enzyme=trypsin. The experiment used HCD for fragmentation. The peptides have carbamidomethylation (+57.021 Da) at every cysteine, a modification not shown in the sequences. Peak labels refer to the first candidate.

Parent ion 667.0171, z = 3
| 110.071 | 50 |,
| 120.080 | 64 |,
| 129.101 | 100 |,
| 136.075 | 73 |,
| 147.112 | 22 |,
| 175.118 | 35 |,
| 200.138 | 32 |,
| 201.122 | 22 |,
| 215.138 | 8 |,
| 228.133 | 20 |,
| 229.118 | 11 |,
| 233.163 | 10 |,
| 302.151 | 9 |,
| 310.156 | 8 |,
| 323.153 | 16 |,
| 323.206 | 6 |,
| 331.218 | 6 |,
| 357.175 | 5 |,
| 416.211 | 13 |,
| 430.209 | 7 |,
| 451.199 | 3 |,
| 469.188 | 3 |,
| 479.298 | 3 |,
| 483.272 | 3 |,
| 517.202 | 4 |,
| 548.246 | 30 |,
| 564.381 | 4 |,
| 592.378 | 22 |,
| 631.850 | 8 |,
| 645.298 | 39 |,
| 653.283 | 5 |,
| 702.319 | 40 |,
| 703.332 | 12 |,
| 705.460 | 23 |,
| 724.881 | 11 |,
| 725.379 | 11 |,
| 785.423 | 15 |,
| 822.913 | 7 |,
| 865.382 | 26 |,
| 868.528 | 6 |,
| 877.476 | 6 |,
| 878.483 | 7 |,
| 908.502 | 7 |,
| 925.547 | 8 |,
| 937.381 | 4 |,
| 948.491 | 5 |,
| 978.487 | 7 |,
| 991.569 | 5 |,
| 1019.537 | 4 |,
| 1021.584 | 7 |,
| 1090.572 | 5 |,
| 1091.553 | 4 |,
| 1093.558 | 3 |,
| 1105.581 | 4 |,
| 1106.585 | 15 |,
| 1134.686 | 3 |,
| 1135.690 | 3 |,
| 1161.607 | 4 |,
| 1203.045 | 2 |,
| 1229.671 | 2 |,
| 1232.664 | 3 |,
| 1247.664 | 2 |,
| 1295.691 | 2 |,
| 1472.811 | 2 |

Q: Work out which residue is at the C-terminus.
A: Lysine [K].

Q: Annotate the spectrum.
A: 129.101 is y1-H2O, 136.075 is immonium Y, 147.112 is y1, 302.151 is b3, 323.153 is y6^2, 323.206 is internal PPK, 430.209 is b4, 451.199 is y4, 479.298 is internal PPKGV, 548.246 is y5, 592.378 is internal PPKGVL, 645.298 is y6, 702.319 is y7, 785.423 is y15^2, 865.382 is y8, 908.502 is b9, 1021.584 is b10, 1091.553 is y10

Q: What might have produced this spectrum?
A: MGIQPPKGVLLYGPPGCSK
Est. probability: 99%

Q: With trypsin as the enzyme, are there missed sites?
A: 1 (after K7).

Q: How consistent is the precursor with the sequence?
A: Error in ppm: -6.8 (calculated m/z 667.0216).